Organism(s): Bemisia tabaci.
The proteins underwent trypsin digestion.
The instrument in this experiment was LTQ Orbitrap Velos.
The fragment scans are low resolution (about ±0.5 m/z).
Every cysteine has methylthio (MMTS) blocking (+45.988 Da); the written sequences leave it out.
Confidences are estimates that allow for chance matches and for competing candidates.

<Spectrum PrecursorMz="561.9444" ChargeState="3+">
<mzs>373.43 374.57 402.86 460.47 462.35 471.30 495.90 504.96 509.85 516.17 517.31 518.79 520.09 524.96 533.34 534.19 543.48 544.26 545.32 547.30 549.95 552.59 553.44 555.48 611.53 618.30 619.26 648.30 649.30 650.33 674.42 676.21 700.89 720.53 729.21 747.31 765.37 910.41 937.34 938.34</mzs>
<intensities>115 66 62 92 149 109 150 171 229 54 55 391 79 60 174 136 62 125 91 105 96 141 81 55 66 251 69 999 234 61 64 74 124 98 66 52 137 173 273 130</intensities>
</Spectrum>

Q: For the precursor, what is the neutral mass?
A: First m/z − 1.00728, then × 3: 1682.811 Da.

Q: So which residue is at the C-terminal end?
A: K (lysine).

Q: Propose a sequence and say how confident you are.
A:
1) LIDEFFDGVDASIDK - firm

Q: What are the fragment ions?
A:
m/z 648.30: y(6)
m/z 518.79: b(9)^2
m/z 937.34: b(8)
m/z 618.30: b(5)
m/z 649.30: y(6) isotope
m/z 509.85: b(9)-H2O^2
m/z 533.34: y(5)
m/z 462.35: y(4)
m/z 765.37: b(6)
m/z 938.34: b(8) isotope
m/z 471.30: b(4)
m/z 720.53: y(13)-H2O^2
m/z 460.47: y(9)^2 or b(8)-H2O^2
m/z 619.26: b(5) isotope
m/z 402.86: y(8)^2
m/z 516.17: y(5)-NH3

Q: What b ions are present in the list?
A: b4, b5, b6, b8 and b9.

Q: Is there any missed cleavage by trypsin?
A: No site was missed.

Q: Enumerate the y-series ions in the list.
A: y4, y5, y6 and y8.